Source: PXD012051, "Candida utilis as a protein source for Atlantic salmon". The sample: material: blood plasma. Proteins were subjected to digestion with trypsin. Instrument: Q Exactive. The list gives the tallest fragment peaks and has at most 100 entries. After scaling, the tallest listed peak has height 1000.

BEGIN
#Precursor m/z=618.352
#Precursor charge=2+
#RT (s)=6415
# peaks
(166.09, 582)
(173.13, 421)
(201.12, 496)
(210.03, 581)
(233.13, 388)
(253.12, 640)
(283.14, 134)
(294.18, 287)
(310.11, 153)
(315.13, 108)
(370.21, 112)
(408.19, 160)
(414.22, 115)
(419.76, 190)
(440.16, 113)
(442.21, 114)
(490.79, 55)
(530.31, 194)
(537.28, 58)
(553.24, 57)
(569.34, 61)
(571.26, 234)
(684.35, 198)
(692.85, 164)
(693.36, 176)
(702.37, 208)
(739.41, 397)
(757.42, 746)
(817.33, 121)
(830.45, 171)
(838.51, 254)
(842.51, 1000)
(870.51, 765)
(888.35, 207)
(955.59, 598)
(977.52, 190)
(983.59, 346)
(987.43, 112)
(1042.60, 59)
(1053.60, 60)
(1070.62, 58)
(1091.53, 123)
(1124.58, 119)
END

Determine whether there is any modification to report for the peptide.
No, nothing to report.

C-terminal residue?
Phenylalanine [F].

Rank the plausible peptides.
IREGITSILSF (confident)

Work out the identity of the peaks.
166.09 is y1 | 253.12 is y2 | 370.21 is b7-H2O^2 | 569.34 is b5 | 739.41 is b7-H2O | 757.42 is b7 | 842.51 is a8 | 870.51 is b8 | 955.59 is a9 | 983.59 is b9 | 1053.60 is b10-NH3 | 1070.62 is b10

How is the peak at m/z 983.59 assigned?
The annotation at m/z 983.59 is b9, which stands for the first 9 residues (IREGITSIL), charge 1+.

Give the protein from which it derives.
Complement C5 isoform X1 (c5, A0A1S3PRG9), residues 1064 to 1074.

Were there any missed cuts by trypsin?
Missed cleavage count: 1; located after R2.

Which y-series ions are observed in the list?
y1 and y2.